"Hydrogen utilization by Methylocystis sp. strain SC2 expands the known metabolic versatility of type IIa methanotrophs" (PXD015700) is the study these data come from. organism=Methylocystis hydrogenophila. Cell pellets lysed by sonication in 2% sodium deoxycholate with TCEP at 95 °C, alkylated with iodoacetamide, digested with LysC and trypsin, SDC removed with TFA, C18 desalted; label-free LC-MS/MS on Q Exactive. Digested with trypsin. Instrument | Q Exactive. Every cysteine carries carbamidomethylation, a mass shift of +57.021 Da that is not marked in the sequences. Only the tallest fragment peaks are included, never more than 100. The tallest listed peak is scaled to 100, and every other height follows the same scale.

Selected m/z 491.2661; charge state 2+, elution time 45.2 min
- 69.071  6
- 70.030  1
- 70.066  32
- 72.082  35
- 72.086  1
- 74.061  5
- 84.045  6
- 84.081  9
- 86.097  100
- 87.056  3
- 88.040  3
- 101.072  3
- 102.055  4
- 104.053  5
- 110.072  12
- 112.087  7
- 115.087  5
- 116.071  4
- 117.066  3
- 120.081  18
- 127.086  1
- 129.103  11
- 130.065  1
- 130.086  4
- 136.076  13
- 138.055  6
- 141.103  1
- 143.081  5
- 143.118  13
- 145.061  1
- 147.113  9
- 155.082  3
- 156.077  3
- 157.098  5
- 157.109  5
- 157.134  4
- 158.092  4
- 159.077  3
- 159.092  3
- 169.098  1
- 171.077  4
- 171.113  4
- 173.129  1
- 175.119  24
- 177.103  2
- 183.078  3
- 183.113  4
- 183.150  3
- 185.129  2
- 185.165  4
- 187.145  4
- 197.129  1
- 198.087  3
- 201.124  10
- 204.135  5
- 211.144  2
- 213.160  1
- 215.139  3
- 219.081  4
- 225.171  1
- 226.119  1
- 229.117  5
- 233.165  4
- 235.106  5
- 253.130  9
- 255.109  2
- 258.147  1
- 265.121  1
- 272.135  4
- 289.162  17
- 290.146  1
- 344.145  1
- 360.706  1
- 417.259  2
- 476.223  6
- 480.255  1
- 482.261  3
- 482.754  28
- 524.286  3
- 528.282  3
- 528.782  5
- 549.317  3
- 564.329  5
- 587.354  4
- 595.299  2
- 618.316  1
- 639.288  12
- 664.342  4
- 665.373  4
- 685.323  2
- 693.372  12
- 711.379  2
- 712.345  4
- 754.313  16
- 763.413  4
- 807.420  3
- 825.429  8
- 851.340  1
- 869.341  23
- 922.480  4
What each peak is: 86.097 [imm(L/I)] | 482.754 [p-NH3²⁺] | 175.119 [y1] | 120.081 [imm(F)] | 289.162 [y2] | 693.372 [b5] | 825.429 [y6] | 112.087 [imm(R-NH3)] | 84.045 [imm(E-H2O)] | 564.329 [b4] | 157.109 [y1-H2O] | 102.055 [imm(E)] | 712.345 [y5] | 272.135 [y2-NH3] | 665.373 [a5] | 158.092 [y1-NH3] | 807.420 [b6] | 87.056 [imm(N)] | 482.261 [p-H2O²⁺] | 417.259 [b3]
Shortlist:
  RLFFENR (98%)
Mods: none
Molecular formula: C45H68N14O11
Theoretical neutral mass: 980.5192 Da
Matched intensity: 39%
Observed mass: 980.518 Da